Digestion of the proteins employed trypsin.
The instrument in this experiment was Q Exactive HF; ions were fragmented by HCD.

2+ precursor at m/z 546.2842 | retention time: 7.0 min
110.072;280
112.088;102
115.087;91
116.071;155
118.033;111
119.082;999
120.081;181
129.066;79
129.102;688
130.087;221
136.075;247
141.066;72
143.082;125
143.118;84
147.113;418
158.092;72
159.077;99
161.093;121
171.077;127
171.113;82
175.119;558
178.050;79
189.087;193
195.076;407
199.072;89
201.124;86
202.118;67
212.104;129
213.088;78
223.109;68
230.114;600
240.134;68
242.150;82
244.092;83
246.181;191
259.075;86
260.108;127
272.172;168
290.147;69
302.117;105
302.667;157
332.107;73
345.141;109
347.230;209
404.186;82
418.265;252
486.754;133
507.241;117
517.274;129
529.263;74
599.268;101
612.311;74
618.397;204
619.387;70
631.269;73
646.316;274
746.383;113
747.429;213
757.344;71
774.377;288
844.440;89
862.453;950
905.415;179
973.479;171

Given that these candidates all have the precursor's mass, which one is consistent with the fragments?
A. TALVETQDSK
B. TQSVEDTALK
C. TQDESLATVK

Option C, TQDESLATVK. Matched b and y ions per candidate: 1 for A, 3 for B and 8 for C.

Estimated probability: 99%
Fragment matches: [(862.45, "y8+"), (129.10, "y1-H2O+"), (230.11, "b2+"), (147.11, "y1+"), (418.27, "y4+"), (130.09, "y1-NH3+"), (747.43, "y7+"), (347.23, "y3+"), (246.18, "y2+"), (973.48, "y9-NH3+"), (486.75, "y9-H2O++"), (212.10, "b2-H2O+"), (345.14, "b3+"), (844.44, "y8-H2O+"), (213.09, "b2-NH3+"), (332.11, "DES internal"), (202.12, "a2+")]